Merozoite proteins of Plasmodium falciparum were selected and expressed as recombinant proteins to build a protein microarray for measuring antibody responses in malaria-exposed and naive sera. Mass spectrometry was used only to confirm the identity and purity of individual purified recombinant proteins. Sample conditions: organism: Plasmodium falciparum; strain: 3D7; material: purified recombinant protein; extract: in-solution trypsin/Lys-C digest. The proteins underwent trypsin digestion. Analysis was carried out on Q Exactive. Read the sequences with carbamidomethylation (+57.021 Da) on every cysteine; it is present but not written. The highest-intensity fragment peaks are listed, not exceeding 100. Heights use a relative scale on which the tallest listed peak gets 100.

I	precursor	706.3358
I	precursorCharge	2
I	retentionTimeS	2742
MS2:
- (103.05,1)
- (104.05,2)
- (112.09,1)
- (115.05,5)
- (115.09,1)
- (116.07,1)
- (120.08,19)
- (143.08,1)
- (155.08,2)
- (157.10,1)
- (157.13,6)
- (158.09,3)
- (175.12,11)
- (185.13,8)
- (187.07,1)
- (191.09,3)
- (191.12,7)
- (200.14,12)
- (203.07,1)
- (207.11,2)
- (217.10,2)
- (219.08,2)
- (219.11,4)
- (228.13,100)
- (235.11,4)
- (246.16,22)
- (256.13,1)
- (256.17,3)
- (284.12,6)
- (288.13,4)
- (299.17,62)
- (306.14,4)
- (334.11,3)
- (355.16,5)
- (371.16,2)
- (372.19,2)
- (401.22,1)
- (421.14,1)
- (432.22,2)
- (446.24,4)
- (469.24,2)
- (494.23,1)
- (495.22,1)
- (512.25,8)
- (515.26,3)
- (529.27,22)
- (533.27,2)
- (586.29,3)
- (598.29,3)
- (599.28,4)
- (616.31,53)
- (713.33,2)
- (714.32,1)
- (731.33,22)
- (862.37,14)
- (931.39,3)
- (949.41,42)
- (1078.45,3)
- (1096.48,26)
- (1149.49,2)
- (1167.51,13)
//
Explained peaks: 104.05 immonium M, 112.09 immonium R-NH3, 157.13 LA-CO internal, 158.09 y1-NH3, 175.12 y1, 185.13 LA internal, 200.14 a2, 228.13 b2, 299.17 b3, 1096.48 y9-NH3, 1167.51 y10-NH3
Proposed peptides:
1. NLALGHPEEM[+15.9949]ER | medium
Precursor neutral mass: 1410.657 Da